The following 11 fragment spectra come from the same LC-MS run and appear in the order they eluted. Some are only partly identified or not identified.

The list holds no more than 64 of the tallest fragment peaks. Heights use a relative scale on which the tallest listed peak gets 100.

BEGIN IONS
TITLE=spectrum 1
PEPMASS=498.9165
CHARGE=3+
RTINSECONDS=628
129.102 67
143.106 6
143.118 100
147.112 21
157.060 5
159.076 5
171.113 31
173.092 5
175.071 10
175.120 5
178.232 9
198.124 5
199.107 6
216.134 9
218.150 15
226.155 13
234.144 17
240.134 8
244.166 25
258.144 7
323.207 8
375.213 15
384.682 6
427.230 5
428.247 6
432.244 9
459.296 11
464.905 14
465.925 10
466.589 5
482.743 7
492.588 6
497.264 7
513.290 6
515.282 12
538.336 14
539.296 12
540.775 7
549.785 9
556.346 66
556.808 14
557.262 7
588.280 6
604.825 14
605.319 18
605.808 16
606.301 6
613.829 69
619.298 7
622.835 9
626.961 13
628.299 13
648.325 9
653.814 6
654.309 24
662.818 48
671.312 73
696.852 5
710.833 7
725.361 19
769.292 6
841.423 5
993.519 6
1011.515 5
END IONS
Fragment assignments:
mz,ion
147.11,y1
234.14,y2
459.30,y4
556.35,y5
662.82,y11++
171.11,b2
129.10,y1-H2O
216.13,y2-H2O
538.34,y5-H2O
513.29,y9-H3PO4++
556.81,y10-H3PO4++
613.83,y11-H3PO4++
653.81,y11-H2O++
654.31,y11-NH3++
841.42,b8-H3PO4
143.12,a2
226.16,int. PK
323.21,int. PPK
Assignment: AVNSTRET[Phospho]PPKSK
Posterior probability: 85%
Could also be: AVNST[Phospho]RETPPKSK 15%
Observed mass: 1493.728 Da

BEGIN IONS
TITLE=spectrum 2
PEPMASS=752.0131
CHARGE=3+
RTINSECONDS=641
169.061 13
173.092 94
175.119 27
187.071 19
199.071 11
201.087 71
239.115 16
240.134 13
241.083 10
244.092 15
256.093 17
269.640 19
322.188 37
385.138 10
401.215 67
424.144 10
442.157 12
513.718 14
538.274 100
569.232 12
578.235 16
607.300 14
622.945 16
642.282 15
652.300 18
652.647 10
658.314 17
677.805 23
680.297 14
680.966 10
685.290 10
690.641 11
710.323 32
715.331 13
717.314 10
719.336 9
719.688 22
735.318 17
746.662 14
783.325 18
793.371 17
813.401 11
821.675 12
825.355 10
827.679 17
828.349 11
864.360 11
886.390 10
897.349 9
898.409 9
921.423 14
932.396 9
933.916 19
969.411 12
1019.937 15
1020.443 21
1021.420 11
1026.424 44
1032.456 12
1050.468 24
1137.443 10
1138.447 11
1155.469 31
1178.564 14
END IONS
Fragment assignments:
mz,ion
607.30,y6
793.37,y8
921.42,y9
1050.47,y10
1178.56,y11
690.64,y18+++
322.19,b3
173.09,y3-NH3++
1032.46,y10-H2O
Assignment: ALHTC[Carbamidomethyl]S[Phospho]PTKKEQGEASSSQK
Posterior probability: 65%
Could also be: ALHTC[Carbamidomethyl]SPT[Phospho]KKEQGEASSSQK 15%; ALHT[Phospho]C[Carbamidomethyl]SPTKKEQGEASSSQK 5%
Observed mass: 2253.017 Da

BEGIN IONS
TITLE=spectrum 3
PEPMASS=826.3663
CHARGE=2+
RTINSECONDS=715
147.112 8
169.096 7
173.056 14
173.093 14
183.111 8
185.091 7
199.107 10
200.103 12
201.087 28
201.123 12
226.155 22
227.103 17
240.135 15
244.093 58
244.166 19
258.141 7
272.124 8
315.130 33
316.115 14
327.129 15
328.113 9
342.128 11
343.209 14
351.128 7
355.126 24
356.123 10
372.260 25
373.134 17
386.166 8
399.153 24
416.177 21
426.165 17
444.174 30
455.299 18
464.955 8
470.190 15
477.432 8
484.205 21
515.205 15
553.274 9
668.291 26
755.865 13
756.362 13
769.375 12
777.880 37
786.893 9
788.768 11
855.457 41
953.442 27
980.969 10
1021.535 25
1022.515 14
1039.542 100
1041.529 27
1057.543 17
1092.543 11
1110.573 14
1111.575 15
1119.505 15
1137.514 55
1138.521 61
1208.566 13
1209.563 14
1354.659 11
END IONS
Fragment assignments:
mz,ion
147.11,y1
372.26,y3
553.27,y4
953.44,y8
1137.51,y10
1208.57,y11
201.09,b2
316.12,b3
373.13,b4
444.17,b5
515.21,b6
455.30,y4-H3PO4
855.46,y8-H3PO4
1039.54,y10-H3PO4
1119.51,y10-H2O
1110.57,y11-H3PO4
355.13,b4-H2O
426.17,b5-H2O
173.09,a2
416.18,a5
200.10,int. GAA
240.14,int. AAP
244.09,int. DGA
272.12,int. SPS
315.13,int. DGAA
1111.58,y11-H3PO4 isotope
1138.52,y10 isotope
1209.56,y11 isotope
Assignment: AEDGAAPSPSSET[Phospho]PKK
Posterior probability: 95%
Observed mass: 1650.718 Da

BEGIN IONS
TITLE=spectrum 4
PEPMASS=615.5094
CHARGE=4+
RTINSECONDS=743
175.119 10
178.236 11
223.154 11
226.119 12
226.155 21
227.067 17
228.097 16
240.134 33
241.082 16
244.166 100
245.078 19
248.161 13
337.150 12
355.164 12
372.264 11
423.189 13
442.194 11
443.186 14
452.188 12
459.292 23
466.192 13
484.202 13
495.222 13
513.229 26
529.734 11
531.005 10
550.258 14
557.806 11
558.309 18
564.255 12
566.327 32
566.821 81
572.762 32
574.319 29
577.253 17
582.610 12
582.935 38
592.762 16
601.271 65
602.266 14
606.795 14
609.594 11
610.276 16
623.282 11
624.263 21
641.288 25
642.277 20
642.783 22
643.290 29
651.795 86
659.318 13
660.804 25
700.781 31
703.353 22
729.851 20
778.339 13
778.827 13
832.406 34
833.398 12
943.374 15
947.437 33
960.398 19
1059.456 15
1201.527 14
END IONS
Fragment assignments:
mz,ion
244.17,y2
372.26,y3
459.29,y4
574.32,y5
832.41,y7
947.44,y8
700.78,y12++
778.83,y14++
452.19,b8++
960.40,b9
1059.46,b10
226.16,y2-H2O
529.73,y9-NH3++
572.76,y10-H3PO4++
1201.53,y11-H3PO4
601.27,y11-H3PO4++
651.80,y12-H3PO4++
240.13,b2-NH3
442.19,b4-NH3
513.23,b5-NH3
641.29,b6-H2O
642.28,b6-NH3
443.19,b8-H2O++
943.37,b9-NH3
227.07,int. ED-H2O
245.08,int. ED
Assignment: QKSDAEEDGVTGS[Phospho]QDEEDSKPK
Posterior probability: 98%
Observed mass: 2458.008 Da

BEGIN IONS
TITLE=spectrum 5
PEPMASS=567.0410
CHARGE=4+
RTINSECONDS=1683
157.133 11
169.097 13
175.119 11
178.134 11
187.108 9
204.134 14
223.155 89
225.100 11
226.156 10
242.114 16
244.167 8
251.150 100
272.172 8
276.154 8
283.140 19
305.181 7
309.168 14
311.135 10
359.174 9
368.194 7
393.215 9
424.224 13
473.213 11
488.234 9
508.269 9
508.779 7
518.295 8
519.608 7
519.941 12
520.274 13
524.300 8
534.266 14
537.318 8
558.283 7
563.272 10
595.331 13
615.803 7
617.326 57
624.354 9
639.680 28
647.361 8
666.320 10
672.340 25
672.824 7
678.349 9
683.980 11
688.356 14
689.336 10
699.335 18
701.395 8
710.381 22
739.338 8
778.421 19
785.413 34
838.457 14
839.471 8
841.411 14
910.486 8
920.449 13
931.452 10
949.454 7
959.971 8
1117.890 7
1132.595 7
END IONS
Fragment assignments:
mz,ion
204.13,y2
305.18,y3
520.27,y6
617.33,y7
309.17,y7++
688.36,y8
785.41,y9
393.22,y9++
672.34,y20+++
251.15,b2
187.11,y2-NH3
838.46,y17-H3PO4++
910.49,y19-H3PO4++
223.16,a2
169.10,int. PA
226.16,int. KP
242.11,int. PGS
Assignment: HLPGSPSIRT[Phospho]PEKPAPGSATGK
Posterior probability: 40%
Could also be: HLPGS[Phospho]PSIRTPEKPAPGSATGK 30%; HLPGSPS[Phospho]IRTPEKPAPGSATGK 20%
Observed mass: 2264.135 Da

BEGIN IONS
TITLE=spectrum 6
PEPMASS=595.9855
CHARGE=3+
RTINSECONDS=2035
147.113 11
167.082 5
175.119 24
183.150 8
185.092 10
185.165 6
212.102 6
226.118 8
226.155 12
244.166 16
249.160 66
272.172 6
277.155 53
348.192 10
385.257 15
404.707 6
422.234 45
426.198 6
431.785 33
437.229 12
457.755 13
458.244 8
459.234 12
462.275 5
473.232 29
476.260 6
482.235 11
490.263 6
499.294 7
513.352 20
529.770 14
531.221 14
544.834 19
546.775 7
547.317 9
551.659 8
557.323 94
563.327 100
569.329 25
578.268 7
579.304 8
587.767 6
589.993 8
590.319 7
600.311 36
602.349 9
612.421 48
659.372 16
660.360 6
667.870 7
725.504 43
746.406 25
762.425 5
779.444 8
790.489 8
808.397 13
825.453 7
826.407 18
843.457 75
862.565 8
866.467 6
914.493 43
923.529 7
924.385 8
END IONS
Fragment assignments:
mz,ion
175.12,y1
385.26,y3
513.35,y4
612.42,y5
725.50,y6
862.57,y7
431.79,y7++
544.83,y9++
924.39,b8
531.22,b9++
587.77,b10++
600.31,b6-H3PO4
826.41,b8-H3PO4
482.24,b9-H3PO4++
563.33,p-H3PO4+++
Assignment: RTSVSS[Phospho]PEHLVKPLR
Posterior probability: 50%
Could also be: RTSVS[Phospho]SPEHLVKPLR 25%; RTS[Phospho]VSSPEHLVKPLR 10%; RT[Phospho]SVSSPEHLVKPLR 5%
Observed mass: 1784.935 Da

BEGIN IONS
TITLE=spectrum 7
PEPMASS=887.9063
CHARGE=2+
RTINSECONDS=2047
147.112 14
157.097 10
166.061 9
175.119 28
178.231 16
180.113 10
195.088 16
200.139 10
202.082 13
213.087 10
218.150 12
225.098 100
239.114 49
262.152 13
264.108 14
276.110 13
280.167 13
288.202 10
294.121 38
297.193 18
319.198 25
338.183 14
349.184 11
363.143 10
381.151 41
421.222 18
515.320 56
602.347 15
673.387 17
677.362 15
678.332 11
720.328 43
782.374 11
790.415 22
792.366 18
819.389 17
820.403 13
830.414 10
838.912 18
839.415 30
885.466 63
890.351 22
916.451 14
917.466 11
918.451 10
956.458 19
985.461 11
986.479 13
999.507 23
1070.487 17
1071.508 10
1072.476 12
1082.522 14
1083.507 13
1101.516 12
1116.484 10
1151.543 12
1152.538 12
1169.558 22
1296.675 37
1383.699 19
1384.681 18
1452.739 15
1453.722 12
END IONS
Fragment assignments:
mz,ion
147.11,y1
218.15,y2
319.20,y3
515.32,y5
602.35,y6
673.39,y7
885.47,y9
999.51,y10
1296.68,y13
1383.70,y14
225.10,b2
890.35,b8
200.14,y2-H2O
1452.74,y15-H3PO4
294.12,b3-H3PO4
381.15,b4-H3PO4
792.37,b8-H3PO4
838.91,p-H3PO4++
213.09,int. PD
839.42,p-H3PO4++ isotope
Assignment: SHS[Phospho]SPSLNPDASPVTAK
Posterior probability: 55%
Could also be: SHSS[Phospho]PSLNPDASPVTAK 45%
Observed mass: 1773.798 Da

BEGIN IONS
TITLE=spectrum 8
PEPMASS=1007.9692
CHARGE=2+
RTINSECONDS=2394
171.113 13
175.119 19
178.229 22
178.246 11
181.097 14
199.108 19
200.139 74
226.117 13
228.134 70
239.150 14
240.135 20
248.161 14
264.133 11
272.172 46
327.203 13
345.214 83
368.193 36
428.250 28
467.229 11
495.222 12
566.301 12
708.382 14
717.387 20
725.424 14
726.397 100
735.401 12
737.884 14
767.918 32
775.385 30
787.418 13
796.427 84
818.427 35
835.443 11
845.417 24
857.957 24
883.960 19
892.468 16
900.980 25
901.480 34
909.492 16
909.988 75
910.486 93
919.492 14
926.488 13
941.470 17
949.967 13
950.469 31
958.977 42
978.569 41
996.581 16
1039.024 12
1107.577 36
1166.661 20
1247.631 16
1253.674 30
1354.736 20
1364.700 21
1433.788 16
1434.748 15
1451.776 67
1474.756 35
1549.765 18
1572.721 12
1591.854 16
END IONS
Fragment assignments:
mz,ion
248.16,y2
345.21,y3
1549.77,y14
775.39,y14++
228.13,b2
327.20,y3-H2O
428.25,y4-H3PO4
725.42,y7-H3PO4
978.57,y9-H3PO4
1166.66,y11-H3PO4
1354.74,y13-H3PO4
1451.78,y14-H3PO4
726.40,y14-H3PO4++
845.42,y16-H3PO4++
368.19,b4-H3PO4
200.14,a2
958.98,p-H3PO4++
171.11,int. LG
181.10,int. PT-H2O
199.11,int. PT
Assignment: NLGT[Phospho]PTSSTPRPSIT[Phospho]PTK
Posterior probability: 90%
Observed mass: 2013.924 Da

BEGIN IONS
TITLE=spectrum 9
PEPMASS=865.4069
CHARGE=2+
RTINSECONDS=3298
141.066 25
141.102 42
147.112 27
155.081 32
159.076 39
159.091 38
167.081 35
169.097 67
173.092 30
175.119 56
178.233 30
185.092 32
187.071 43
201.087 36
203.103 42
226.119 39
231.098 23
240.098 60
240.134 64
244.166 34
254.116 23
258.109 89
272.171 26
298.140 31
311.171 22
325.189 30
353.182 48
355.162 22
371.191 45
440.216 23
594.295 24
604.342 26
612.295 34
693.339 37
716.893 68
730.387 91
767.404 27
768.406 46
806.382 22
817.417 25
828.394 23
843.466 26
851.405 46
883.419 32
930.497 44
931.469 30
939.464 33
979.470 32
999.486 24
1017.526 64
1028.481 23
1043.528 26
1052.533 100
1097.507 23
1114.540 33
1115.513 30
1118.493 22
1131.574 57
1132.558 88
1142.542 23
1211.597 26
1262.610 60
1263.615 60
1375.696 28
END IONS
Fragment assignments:
mz,ion
147.11,y1
730.39,y7
817.42,y8
1118.49,y10
355.16,b3
612.30,b6
1097.51,b10
594.30,b6-H2O
159.09,imm W
Assignment: EPQGISWDSPLDGSNK
Posterior probability: 85%
Observed mass: 1728.799 Da

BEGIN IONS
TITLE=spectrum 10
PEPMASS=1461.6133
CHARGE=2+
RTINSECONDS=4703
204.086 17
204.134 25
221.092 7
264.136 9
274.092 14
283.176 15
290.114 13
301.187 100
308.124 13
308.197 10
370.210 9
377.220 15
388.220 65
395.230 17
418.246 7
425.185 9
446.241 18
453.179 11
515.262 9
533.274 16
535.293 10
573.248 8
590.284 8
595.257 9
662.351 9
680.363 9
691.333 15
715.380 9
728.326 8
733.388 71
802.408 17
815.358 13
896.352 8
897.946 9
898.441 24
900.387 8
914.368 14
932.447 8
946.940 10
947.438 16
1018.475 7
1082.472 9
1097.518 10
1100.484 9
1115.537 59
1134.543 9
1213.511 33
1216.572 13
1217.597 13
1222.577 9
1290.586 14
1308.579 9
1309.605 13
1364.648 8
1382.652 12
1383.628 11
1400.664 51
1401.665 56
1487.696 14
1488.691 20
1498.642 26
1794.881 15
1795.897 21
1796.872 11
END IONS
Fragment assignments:
mz,ion
204.13,y2
301.19,y3
388.22,y4
535.29,y5
733.39,y7
900.39,y8
1213.51,y11
1498.64,y14
946.94,y18++
221.09,b2
308.12,b3
283.18,y3-H2O
370.21,y4-H2O
715.38,y7-H2O
802.41,y8-H3PO4
1018.48,y10-H3PO4
1115.54,y11-H3PO4
1400.66,y14-H3PO4
1487.70,y15-H3PO4
1794.88,y18-H3PO4
897.95,y18-H3PO4++
290.11,b3-H2O
453.18,b4-H2O
308.20,int. PPL
395.23,int. PPLS
947.44,y18++ isotope
1401.67,y14-H3PO4 isotope
1488.69,y15-H3PO4 isotope
1795.90,y18-H3PO4 isotope
Assignment: GYSYFTGSS[Phospho]PPLSPSTPSES[Phospho]PTFSPGK
Posterior probability: 60%
Could also be: GYSYFTGS[Phospho]SPPLSPSTPSES[Phospho]PTFSPGK 25%; GYSYFT[Phospho]GSSPPLSPSTPSES[Phospho]PTFSPGK 10%
Observed mass: 2921.212 Da

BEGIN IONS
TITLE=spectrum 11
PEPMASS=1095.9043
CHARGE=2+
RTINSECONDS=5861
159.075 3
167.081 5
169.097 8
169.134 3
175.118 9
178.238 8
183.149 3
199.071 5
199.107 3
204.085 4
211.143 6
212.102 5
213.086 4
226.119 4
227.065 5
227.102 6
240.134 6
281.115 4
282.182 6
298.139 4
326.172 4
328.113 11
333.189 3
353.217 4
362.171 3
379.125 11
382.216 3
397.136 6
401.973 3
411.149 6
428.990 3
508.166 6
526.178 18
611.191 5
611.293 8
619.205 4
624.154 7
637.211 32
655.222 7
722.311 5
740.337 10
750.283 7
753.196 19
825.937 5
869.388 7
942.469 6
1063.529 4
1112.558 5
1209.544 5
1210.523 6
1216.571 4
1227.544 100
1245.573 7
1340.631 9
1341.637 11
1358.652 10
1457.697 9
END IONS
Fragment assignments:
mz,ion
175.12,y1
333.19,y3
611.29,y5
740.34,y6
869.39,y7
1227.54,y10
1340.63,y11
1209.54,y10-H2O
1210.52,y10-NH3
227.07,b2-H3PO4
328.11,b3-H3PO4
624.15,b5-H3PO4
753.20,b6-H3PO4
159.08,int. AS
183.15,int. IP-CO
211.14,int. IP
212.10,int. PN
1341.64,y11 isotope
Assignment: [Acetyl]-S[Phospho]DTS[Phospho]EEIPNFEEMFASR
Posterior probability: 85%
Could also be: [Acetyl]-SDT[Phospho]S[Phospho]EEIPNFEEMFASR 10%
Observed mass: 2189.794 Da

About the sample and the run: Organism of origin: Mus musculus. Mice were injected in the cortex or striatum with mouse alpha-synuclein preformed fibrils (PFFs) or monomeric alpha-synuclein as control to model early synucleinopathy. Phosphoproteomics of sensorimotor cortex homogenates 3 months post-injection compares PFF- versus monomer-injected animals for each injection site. Proteins were subjected to digestion with trypsin. MS instrument: Orbitrap Fusion Lumos | fragmentation: HCD.